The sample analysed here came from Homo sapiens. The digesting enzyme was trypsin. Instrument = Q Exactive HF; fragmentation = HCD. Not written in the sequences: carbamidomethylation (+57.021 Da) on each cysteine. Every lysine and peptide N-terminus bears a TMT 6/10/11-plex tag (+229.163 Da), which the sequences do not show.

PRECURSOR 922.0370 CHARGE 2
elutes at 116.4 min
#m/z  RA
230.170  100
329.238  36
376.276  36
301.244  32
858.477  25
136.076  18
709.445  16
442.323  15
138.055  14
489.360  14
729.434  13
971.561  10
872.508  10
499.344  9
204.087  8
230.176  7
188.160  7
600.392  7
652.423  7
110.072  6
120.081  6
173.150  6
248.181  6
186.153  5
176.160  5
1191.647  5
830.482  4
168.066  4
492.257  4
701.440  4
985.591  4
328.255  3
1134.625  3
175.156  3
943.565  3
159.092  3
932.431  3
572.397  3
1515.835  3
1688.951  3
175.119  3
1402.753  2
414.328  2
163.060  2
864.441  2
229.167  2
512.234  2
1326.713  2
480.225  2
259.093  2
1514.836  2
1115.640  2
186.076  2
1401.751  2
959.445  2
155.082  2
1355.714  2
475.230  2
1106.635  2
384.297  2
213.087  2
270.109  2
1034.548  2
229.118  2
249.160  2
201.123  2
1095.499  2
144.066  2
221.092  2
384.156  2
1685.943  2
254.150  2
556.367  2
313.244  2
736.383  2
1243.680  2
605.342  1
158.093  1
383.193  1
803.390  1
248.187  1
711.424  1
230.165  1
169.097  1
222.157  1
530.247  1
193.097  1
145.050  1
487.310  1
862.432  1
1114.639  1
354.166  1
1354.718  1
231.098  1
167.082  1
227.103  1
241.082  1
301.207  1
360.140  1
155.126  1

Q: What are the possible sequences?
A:
1) VLGTEELYGYLK (99%)

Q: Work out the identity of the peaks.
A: immonium Y at 136.076 | int(YG-CO) at 193.097 | int(TE-H2O) at 213.087 | int(YG) at 221.092 | intact tag at 230.170 | int(TE) at 231.098 | int(EE-H2O) at 241.082 | int(EE) at 259.093 | a1 at 301.244 | b1 at 329.238 | int(TEE) at 360.140 | y1 at 376.276 | int(YGY) at 384.156 | a2 at 414.328 | b2 at 442.323 | y2 at 489.360 | b3 at 499.344 | a4 at 572.397 | b4 at 600.392 | y3 at 652.423 | a5 at 701.440 | y4 at 709.445 | b5-H2O at 711.424 | b5 at 729.434 | a6 at 830.482 | b6 at 858.477 | y5 at 872.508 | a7 at 943.565 | b7 at 971.561 | y6 at 985.591 | a8 at 1106.635 | y7 at 1114.639 | b8 at 1134.625 | b9 at 1191.647 | y8 at 1243.680 | y9-H2O at 1326.713 | b10 at 1354.718 | b10 M+1 at 1355.714 | y10 at 1401.751 | y10 M+1 at 1402.753 | y11 at 1514.836 | y11 M+1 at 1515.835

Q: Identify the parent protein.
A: Casein kinase II subunit alpha' (CSNK2A2, P19784), residues 249 to 260.

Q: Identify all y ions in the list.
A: y1, y2, y3, y4, y5, y6, y7, y8, y10 and y11.